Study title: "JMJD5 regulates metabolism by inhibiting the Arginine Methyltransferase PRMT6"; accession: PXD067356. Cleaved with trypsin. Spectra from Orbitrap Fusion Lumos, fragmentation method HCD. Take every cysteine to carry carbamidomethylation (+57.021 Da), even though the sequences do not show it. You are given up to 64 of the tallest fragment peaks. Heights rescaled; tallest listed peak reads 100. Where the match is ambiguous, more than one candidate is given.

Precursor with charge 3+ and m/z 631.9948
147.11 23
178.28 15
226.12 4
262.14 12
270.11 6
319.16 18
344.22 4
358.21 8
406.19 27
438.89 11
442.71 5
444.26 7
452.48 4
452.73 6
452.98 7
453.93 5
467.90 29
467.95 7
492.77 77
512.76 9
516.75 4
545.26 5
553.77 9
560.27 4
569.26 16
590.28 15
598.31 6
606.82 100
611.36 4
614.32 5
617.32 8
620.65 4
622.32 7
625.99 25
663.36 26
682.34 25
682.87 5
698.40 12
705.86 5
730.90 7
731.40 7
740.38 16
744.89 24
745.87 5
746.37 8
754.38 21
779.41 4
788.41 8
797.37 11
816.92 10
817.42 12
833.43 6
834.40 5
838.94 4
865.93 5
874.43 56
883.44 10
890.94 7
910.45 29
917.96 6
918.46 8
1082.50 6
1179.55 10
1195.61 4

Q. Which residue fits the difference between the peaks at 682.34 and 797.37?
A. The gap comes to 115.03. The residue that fits is aspartate (D), residue mass 115.03.

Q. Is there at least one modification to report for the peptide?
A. No modification to report.

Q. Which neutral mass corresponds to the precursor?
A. Mass (neutral) 1892.963 Da, computed as (m/z − 1.00728) × 3.

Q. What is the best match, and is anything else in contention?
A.
* RRTLTSPGDLDIYSGDK (prob. 0.99)

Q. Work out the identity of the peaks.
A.
m/z 147.11: y1
m/z 262.14: y2
m/z 270.11: internal PGD
m/z 319.16: y3
m/z 358.21: b6²⁺
m/z 406.19: y4
m/z 492.77: b9²⁺
m/z 569.26: y5
m/z 590.28: y11²⁺
m/z 598.31: b11-NH3²⁺
m/z 606.82: b11²⁺
m/z 611.36: b5-NH3
m/z 625.99: precursor-H2O³⁺
m/z 663.36: b12²⁺
m/z 682.34: y6
m/z 698.40: b6-NH3
m/z 744.89: b13²⁺
m/z 779.41: b14-H2O²⁺
m/z 788.41: b14²⁺
m/z 797.37: y7
m/z 816.92: b15²⁺
m/z 817.42: b15²⁺ M+1
m/z 865.93: b16-NH3²⁺
m/z 874.43: b16²⁺
m/z 910.45: y8
m/z 1082.50: y10
m/z 1179.55: y11
m/z 1195.61: b11-NH3

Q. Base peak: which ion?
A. Assignment for m/z 606.82: b11²⁺, i.e. the first 11 residues (RRTLTSPGDLD), charge 2+.

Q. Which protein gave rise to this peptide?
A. Coiled-coil domain-containing protein 138 (CCDC138, Q96M89, Homo sapiens), residues 44 to 60.

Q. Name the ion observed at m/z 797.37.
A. The identity of the m/z 797.37 peak is y7: the last 7 residues (DIYSGDK), charge 1+.

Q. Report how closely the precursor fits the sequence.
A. By calculation the m/z is 631.9937, which means an error of +1.8 ppm.